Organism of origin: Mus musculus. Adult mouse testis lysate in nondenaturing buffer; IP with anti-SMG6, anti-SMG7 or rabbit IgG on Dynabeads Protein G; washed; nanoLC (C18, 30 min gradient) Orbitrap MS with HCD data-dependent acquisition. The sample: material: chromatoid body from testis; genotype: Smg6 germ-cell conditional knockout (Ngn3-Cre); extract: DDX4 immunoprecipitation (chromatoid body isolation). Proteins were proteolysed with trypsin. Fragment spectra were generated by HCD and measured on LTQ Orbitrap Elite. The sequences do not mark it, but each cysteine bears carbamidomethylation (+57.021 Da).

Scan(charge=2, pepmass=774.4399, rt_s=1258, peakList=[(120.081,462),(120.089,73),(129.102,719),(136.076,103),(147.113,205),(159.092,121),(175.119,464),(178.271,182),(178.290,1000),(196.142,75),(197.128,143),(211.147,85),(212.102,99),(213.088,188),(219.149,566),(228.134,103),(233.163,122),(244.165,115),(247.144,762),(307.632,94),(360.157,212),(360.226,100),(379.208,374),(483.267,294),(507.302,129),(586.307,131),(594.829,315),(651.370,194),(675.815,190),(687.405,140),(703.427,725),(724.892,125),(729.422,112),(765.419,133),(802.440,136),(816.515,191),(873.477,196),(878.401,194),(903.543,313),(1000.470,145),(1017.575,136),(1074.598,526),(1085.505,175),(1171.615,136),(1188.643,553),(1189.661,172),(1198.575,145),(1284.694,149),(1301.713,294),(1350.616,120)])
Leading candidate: VFLNGNSLPVKGFR [99%]
Mods: none
Elemental formula: C72H114N20O18
Error: +2.1 ppm
Matched intensity: 56%
Protein: DNA topoisomerase 2-alpha (Top2a, Q01320)
Organism: Mus musculus
Marked peaks:
b2 247.144
y6 703.427
a2 219.149
y11 1188.643
y10 1074.598
y1 175.119
immonium F 120.081
y3 379.208
y11++ 594.829
y8 903.543
y12 1301.713
y12++ 651.370
y7 816.515
y12-NH3 1284.694
internal PV 197.128
y11-NH3 1171.615
y9 1017.575
parent-H2O++ 765.419
y11-NH3++ 586.307
y4 507.302
y13++ 724.892
internal LN 228.134
b3 360.226